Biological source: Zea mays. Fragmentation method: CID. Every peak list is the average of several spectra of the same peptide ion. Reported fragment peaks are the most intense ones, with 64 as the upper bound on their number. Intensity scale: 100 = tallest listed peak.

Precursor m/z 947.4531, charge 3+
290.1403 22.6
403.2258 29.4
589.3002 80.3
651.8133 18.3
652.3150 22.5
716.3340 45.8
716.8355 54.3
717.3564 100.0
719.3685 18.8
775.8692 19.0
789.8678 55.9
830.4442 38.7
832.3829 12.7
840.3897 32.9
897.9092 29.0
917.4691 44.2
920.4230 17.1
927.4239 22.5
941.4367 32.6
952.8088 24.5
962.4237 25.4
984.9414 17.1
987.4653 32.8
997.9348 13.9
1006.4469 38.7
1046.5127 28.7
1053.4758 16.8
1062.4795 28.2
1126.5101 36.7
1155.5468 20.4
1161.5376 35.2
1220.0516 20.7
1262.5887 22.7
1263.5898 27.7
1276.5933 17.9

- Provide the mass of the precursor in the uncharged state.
  It comes to 2839.337 Da, via (m/z − 1.00728) × 3.

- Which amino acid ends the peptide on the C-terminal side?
  R (arginine).

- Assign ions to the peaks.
  y2 290.14, y3 403.23, y4 589.30, y5 717.36, y6 830.44, y7 917.47, y8 1046.51, y9 1161.54, y10 1262.59, y15^2 927.42, y16^2 984.94, b8 987.47, b10 1155.55, b11^2 651.81, b12^2 716.33, b13^2 789.87, b14^2 840.39, b15^2 897.91, b16^2 962.42, b18^2 1062.48, b19^2 1126.51, b18-18^2 1053.48, parent-18^3 941.44, b11^2 iso1 652.32, b12^2 iso1 716.84, y10 iso1 1263.59

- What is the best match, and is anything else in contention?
  LKQEMLEDPAFEFTDESLQWIDR, 99%

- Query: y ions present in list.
  y2, y3, y4, y5, y6, y7, y8, y9, y10, y15 and y16.

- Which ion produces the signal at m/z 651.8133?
  m/z 651.8133, ion b11^2, the first 11 residues (LKQEMLEDPAF), charge 2+.